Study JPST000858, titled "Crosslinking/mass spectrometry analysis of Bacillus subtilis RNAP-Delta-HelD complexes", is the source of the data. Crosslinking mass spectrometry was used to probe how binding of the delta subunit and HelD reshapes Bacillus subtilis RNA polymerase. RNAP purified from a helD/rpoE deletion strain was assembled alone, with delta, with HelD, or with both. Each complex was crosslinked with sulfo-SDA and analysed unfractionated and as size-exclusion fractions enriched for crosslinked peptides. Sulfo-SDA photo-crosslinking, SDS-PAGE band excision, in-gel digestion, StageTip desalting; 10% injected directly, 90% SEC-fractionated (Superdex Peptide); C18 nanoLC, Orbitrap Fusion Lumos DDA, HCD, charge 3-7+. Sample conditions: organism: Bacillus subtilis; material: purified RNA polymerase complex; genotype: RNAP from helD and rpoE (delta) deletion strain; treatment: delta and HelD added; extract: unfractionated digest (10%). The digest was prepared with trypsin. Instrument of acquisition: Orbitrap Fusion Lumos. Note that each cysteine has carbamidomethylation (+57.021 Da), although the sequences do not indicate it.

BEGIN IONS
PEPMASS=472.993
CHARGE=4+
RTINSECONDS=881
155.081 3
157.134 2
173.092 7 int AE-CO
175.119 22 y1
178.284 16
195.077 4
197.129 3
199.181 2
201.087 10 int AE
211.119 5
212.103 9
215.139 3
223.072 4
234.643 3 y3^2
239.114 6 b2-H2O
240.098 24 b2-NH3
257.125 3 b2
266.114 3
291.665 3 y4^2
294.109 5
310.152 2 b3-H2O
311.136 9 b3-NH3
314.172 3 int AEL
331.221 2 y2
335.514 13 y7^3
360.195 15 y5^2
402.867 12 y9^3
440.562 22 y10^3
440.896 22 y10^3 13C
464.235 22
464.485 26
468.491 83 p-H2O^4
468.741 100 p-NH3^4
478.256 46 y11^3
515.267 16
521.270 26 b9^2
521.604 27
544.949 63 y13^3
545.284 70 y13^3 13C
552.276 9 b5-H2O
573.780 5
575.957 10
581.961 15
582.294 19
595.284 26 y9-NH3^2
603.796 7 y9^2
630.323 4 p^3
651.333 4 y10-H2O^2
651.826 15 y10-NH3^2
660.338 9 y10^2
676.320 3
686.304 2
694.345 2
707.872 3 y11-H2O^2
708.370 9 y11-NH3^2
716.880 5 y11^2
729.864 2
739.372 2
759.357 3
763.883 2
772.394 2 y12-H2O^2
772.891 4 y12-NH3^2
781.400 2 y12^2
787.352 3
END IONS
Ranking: {"QQAELLSDREHNHRR": "firm"}
Formula: C76H125N31O26
Calculated mass: 1887.9412 Da
Bond coverage: 12 of 14
Order not shown by the fragments: S7-D8